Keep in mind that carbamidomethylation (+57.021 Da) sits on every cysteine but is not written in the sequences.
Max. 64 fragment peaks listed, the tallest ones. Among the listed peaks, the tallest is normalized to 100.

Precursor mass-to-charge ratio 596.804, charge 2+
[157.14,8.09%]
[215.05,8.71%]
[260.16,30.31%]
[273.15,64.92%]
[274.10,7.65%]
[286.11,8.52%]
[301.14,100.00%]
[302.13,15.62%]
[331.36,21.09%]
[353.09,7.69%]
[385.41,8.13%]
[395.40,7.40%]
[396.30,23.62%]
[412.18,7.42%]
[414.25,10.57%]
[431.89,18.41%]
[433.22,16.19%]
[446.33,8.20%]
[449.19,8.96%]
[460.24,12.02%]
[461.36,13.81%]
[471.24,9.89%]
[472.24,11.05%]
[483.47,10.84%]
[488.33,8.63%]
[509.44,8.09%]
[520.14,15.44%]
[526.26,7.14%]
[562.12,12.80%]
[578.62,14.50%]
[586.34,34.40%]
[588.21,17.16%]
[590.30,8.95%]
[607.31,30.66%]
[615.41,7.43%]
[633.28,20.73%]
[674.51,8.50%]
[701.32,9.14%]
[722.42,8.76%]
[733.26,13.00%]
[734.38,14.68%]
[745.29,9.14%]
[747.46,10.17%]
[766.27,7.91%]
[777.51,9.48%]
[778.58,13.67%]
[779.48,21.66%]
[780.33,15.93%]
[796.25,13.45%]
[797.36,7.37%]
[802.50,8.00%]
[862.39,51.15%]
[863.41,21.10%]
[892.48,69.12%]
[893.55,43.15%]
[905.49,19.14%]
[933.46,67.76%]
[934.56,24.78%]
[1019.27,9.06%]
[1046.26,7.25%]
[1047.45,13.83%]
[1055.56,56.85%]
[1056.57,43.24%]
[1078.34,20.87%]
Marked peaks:
- y2, 260.16
- a2, 273.15
- b2, 301.14
- y3, 331.36
- b3-H2O, 396.30
- b3, 414.25
- b7++, 431.89
- y4, 460.24
- b4, 471.24
- b5, 586.34
- y5-NH3, 590.30
- y5, 607.31
- y6, 722.42
- b6, 733.26
- y7, 779.48
- b7, 862.39
- b7 isotope, 863.41
- y8, 892.48
- y8 isotope, 893.55
- b8, 933.46
- b8 isotope, 934.56
- y9, 1055.56
- y9 isotope, 1056.57
Likeliest peptide: HYLGDFEAIK
Probability: 99%
Mods: none
Formula: C56H81N13O16
Share of listed intensity explained: 63%
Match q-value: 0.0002
Neutral mass: 1191.593 Da
Order not fixed by the main ion series: I9-K10

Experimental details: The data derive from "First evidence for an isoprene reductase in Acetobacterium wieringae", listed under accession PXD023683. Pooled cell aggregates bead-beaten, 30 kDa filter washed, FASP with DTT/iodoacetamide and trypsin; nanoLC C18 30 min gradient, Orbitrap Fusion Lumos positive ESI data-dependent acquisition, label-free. The sample: organism: enrichment culture (Acetobacterium wieringae and Comamonas sp.); material: cells; medium: H2/bicarbonate minimal medium; treatment: isoprene; time: 10 days. Digestion protease: trypsin. For these measurements the instrument was Orbitrap Fusion Lumos and fragmentation was done by HCD. Fragment tolerance: 0.5 m/z.